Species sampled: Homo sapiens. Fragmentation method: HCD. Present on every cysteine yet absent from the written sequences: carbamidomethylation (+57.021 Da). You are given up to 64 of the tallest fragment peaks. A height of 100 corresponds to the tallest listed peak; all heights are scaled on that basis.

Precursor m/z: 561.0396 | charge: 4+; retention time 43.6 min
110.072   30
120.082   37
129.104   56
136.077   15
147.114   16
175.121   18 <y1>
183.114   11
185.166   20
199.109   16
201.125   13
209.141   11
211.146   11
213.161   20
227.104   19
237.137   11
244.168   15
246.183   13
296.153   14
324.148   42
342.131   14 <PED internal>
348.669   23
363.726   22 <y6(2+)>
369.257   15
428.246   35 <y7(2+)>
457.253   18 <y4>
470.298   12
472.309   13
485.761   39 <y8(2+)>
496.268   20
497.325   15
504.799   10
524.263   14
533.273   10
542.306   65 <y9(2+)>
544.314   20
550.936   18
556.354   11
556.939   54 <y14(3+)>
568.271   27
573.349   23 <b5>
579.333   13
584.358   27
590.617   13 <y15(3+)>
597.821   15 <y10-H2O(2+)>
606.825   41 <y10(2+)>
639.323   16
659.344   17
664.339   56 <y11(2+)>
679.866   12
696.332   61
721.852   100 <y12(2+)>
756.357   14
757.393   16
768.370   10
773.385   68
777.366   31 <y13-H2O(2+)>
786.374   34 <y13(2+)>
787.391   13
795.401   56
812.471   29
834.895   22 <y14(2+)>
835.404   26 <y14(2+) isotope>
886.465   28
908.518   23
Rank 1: MKLVTPEDDELDELRPGQR (0.99)
Calculated mass: 2240.1107 Da | Protein: Protein VAC14 homolog (VAC14, Q08AM6) | Residues: 329-347